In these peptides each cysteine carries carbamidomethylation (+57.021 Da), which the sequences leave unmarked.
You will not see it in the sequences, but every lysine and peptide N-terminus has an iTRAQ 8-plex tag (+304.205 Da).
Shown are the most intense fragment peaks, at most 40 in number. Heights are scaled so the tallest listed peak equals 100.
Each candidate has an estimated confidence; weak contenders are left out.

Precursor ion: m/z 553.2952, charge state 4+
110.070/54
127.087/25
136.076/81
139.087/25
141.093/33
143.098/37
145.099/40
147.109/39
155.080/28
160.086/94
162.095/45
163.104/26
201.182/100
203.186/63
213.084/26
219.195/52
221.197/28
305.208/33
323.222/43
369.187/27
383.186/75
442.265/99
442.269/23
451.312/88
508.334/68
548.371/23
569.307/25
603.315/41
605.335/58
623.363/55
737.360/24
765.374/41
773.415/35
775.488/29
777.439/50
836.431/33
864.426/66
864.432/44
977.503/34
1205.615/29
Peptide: HYCVILDPMGPDGK
Conf.: very high, 99%
PTMs: only the fixed ones
Formula: C84[13C]14H156N24[15N]2O27S2
Theoretical neutral mass: 2209.1485 Da
Precursor mass error: +1.4 ppm
Explained intensity: 48%
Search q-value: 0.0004
From protein: Major vault protein (Mvp, Q9EQK5)
Protein's organism: Mus musculus
Order not shown by the fragments: L6-D7, P8-M9, G10-P11
Annotation: 110.070 = imm. H | 127.087 = int. GP-CO | 136.076 = imm. Y | 155.080 = int. GP | 213.084 = int. DP | 383.186 = b3^2 | 442.269 = b1 | 451.312 = y1 | 508.334 = y2 | 603.315 = b7^2 | 605.335 = b2 | 623.363 = y3 | 737.360 = a3 | 765.374 = b3 | 777.439 = y5 | 836.431 = a4 | 864.432 = b4 | 977.503 = b5 | 1205.615 = b7

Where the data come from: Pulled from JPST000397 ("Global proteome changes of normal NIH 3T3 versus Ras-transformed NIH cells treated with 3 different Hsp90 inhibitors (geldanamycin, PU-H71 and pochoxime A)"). organism=Mus musculus. Sample details: material: cultured fibroblast cells; time: 24 h treatment; medium: DMEM with 10% fetal bovine serum; mixed in run: normal NIH-3T3 and Ras-transformed NIH-3T3 cells treated with vehicle (DMSO), geldanamycin, PU-H71 or pochoxime A. Proteins were subjected to digestion with trypsin. Spectra were acquired on TripleTOF 5600.